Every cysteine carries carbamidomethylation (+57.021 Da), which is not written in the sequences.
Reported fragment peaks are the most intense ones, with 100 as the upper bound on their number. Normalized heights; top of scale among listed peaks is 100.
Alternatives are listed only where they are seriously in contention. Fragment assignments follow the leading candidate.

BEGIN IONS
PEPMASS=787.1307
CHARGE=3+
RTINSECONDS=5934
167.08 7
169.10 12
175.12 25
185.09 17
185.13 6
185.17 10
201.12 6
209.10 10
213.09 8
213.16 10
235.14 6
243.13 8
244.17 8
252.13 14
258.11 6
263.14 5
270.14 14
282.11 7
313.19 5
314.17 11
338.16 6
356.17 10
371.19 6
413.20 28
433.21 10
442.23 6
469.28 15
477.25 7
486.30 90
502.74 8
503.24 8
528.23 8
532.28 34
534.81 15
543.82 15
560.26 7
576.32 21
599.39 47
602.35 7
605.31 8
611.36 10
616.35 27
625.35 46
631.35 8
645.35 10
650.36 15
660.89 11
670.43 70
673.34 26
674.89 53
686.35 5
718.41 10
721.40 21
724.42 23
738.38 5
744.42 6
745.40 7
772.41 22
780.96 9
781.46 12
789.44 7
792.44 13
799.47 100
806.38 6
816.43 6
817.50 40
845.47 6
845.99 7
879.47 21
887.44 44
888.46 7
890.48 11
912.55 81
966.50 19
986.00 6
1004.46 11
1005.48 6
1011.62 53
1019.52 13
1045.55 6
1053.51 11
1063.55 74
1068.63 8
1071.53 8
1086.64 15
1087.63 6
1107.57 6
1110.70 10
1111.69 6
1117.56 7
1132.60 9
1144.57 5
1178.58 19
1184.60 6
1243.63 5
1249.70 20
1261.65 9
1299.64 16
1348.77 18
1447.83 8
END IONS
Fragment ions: y_7 at 799.47; y_4 at 486.30; y_8 at 912.55; y_6 at 670.43; y_9 at 1011.62; b_12(2+) at 674.89; y_5 at 599.39; b_11(2+) at 625.35; b_7 at 817.50; int PATYV at 532.28; b_11-H2O(2+) at 616.35; y_1 at 175.12; b_13(2+) at 724.42; int PEHLV at 576.32; b_11 at 1249.70; b_12 at 1348.77; b_10(2+) at 543.82; b_10-H2O(2+) at 534.81; y_4-NH3 at 469.28; b_10 at 1086.64; int PAT-H2O at 252.13; int PAT at 270.14; int PA at 169.10; p-NH3(3+) at 781.46; int LEA at 314.17; int LV-CO at 185.17; int PATY at 433.21; int LV at 213.16; b_14(2+) at 780.96; int PATYVV at 631.35; b_13 at 1447.83; int LE at 243.13; int LPEH at 477.25; int AL at 185.13; y_4-NH3(2+) at 235.14; int YV at 263.14
Likeliest peptide: KLPEHLVPATYVVLEALPLTR
Confidence: 0.99
Mods: none
Explained intensity: 57%
Protein: Non-ribosomal peptide synthase/polyketide synthase (MXAN_4299, Q1D4E9)
Taxon: Myxococcus xanthus
Residues whose order the peaks leave open: K1-V7, P8-T10, P18-T20
Likely interfering peptide: HAFFGIVDPSLDPSSAASQFLR (3+), giving b_2 at 209.10; b_3 at 356.17; b_4 at 503.24; b_5 at 560.26; y_5 at 650.36; b_6 at 673.34; y_6 at 721.40; b_7 at 772.41; y_7 at 792.44; y_8 at 879.47; b_8 at 887.44; y_9 at 966.50; y_10 at 1063.55; b_10 at 1071.53; y_11 at 1178.58; b_12 at 1299.64

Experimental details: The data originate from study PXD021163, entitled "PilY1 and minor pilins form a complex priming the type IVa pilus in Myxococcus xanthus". Organism: Myxococcus xanthus DK 1622. Sample details: strain: DK1622 derivative. For digestion, trypsin was used. The data come from Q Exactive.